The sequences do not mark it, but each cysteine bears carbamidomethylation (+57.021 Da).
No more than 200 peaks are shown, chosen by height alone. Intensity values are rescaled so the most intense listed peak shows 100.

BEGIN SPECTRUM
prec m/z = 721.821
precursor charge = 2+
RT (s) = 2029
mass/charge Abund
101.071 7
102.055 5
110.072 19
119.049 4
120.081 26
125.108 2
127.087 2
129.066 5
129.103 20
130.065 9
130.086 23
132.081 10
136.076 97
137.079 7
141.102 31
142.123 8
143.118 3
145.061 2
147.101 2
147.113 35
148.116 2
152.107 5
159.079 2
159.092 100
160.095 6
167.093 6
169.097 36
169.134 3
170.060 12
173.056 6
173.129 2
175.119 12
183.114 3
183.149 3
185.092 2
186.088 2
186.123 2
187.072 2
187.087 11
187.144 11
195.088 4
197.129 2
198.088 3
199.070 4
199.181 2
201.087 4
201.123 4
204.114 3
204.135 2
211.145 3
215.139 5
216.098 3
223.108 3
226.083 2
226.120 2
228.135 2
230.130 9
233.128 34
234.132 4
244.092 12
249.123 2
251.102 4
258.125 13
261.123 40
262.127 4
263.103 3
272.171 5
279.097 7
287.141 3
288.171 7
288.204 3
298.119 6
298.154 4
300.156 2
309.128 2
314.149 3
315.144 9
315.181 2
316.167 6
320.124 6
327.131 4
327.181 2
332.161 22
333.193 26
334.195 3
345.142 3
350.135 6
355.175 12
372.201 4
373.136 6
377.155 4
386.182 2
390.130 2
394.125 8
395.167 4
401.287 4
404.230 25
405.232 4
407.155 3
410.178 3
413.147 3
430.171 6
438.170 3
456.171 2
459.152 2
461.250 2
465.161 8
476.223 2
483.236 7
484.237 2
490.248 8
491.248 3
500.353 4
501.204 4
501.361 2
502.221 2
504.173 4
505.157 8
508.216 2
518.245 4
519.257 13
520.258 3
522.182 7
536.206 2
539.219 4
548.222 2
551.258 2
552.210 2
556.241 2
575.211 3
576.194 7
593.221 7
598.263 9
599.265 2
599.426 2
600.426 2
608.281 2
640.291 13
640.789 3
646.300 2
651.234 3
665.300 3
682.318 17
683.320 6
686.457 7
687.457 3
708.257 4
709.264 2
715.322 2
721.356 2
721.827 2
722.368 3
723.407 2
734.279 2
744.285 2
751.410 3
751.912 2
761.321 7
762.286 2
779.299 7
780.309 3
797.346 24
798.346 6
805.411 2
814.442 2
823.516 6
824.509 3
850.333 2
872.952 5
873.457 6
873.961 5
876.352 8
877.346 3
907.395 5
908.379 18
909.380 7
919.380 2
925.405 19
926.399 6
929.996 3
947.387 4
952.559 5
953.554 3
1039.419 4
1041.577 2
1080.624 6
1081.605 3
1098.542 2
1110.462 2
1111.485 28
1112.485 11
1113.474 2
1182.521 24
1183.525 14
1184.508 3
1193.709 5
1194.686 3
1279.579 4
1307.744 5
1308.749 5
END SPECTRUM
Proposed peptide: YPAWQDYDAWK
ID confidence: 0.99
Also possible: none close
Matched intensity: 63%
Bond coverage: 10 of 10
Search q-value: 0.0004
Neutral mass: 1441.627 Da
Interpreted peaks: y1 +K = 147.113, y2 +W = 333.193, y3 +A = 404.230, y4 +D = 519.257, y5 +Y = 682.318, y6 +D = 797.346, y7 +Q = 925.405, y8 +W = 1111.485, y8++ = 556.241, y9 +A = 1182.521, y10 +P = 1279.579, y10++ = 640.291, b2 +YP = 261.123, b3 +A = 332.161, b4 +W = 518.245, b5 +Q = 646.300, b6 +D = 761.321, b8 +YD = 1039.419, b9 +A = 1110.462, y1-H2O = 129.103, y1-NH3 = 130.086, y2-H2O = 315.181, y2-NH3 = 316.167, y7-H2O = 907.395, y7-NH3 = 908.379, b3-H2O = 314.149, a2 = 233.128, a4 = 490.248, prec++ = 721.827, int PA-CO = 141.102, int PA = 169.097, int DA = 187.072, int QD-CO = 216.098, int AW-CO = 230.130, int QD = 244.092, int DY-CO = 251.102, int AW = 258.125, int DY = 279.097, int WQ = 315.144, int YDA = 350.135, int PAW = 355.175, int AWQ = 386.182, int DYD = 394.125, int QDY = 407.155, int WQD = 430.171, int DYDA = 465.161, int PAWQ = 483.236, int QDYD = 522.182, int PAWQD = 598.263, immonium Q = 101.071, immonium Y = 136.076, immonium W = 159.092, immonium Y iso1 = 137.079, y1 iso1 = 148.116, immonium W iso1 = 160.095, a2 iso1 = 234.132, b2 iso1 = 262.127, y2 iso1 = 334.195, y3 iso1 = 405.232, int PAWQ iso1 = 484.237, a4 iso1 = 491.248, y4 iso1 = 520.258, int PAWQD iso1 = 599.265, y10++ iso1 = 640.789, y5 iso1 = 683.320, y6 iso1 = 798.346, y7-NH3 iso1 = 909.380, y8 iso1 = 1112.485, y9 iso1 = 1183.525

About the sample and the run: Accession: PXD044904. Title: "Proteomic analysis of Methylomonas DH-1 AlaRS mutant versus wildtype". This sample is of Methylomonas sp. origin. Conditions of this sample: strain: DH-1; material: cells; medium: nitrate mineral salts medium with 20% methane. The peptides result from digestion with trypsin. Setup: Q Exactive Plus, HCD.